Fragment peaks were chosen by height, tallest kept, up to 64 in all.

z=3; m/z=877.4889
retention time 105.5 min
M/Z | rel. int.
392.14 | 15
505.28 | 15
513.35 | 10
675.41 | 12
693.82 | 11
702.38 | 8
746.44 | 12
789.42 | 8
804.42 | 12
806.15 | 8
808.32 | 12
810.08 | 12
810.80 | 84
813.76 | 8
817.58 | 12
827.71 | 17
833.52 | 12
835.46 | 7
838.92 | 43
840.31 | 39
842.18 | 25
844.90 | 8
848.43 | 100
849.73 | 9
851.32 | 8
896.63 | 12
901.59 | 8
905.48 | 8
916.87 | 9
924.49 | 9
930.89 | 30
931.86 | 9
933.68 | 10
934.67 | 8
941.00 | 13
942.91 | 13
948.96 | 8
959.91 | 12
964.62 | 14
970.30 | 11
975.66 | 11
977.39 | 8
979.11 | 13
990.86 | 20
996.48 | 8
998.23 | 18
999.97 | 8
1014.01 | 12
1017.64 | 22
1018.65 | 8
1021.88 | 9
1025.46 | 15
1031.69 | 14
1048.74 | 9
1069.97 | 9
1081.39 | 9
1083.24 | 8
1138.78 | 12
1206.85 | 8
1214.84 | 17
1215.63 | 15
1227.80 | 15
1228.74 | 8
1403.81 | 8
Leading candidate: DGKVIKGTSWETTPISIAASISKGLA (prob. 0.90)
Mods: none
Precursor mass error: +4.6 ppm
Matched intensity: 16%
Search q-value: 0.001
From protein: Threonine--tRNA ligase, cytoplasmic (ths1, P87144)
Species: Schizosaccharomyces pombe
Annotated peaks: b5 = 513.35, y7 = 675.41, b13²⁺ = 702.38, y8 = 746.44, y9 = 817.58, b16²⁺ = 851.32, y18²⁺ = 916.87, y11 = 1017.64, y11 iso1 = 1018.65, b24²⁺ = 1214.84, y13 = 1227.80, y13 iso1 = 1228.74, b13 = 1403.81

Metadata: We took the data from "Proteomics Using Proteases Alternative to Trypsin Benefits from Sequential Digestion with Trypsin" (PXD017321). The sample was prepared from Schizosaccharomyces pombe OY26. The study compares proteases alternative to trypsin (elastase, AspN, GluC, chymotrypsin, proteinase K), alone or in sequential digestion with trypsin, for protein identification and sequence coverage in fission yeast whole cell lysates. The runs deposited here are replicate digests of one lysate with AspN or GluC. The sample: strain: oy26; material: whole cell lysate; extract: in-gel digest with AspN. Proteolysis: Asp-N. How were the spectra acquired? On LTQ Orbitrap Elite, using CID. Fragments were measured at unit resolution, so match them within 0.5 m/z.